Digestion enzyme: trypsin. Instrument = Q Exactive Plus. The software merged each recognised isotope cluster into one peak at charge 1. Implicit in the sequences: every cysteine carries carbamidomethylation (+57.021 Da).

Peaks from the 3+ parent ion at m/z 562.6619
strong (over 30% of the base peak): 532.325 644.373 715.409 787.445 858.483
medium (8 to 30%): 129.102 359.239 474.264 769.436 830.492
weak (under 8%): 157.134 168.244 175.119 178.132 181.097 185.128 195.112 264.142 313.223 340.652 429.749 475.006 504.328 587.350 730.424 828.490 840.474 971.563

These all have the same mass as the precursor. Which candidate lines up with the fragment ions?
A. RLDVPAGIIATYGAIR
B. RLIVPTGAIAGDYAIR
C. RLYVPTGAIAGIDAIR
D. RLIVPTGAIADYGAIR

RLYVPTGAIAGIDAIR, option C. Matched b and y ions: 2 for A, 2 for B, 13 for C and 2 for D.

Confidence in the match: 99%
Labelled peaks: 157.134 int. AI-CO, 175.119 y1, 185.128 int. AI, 359.239 y3, 429.749 b8(2+), 474.264 y4, 504.328 a4, 532.325 b4, 587.350 y5, 644.373 y6, 715.409 y7, 730.424 b6, 769.436 b7-H2O, 787.445 b7, 828.490 y8, 830.492 a8, 840.474 b8-H2O, 858.483 b8, 971.563 b9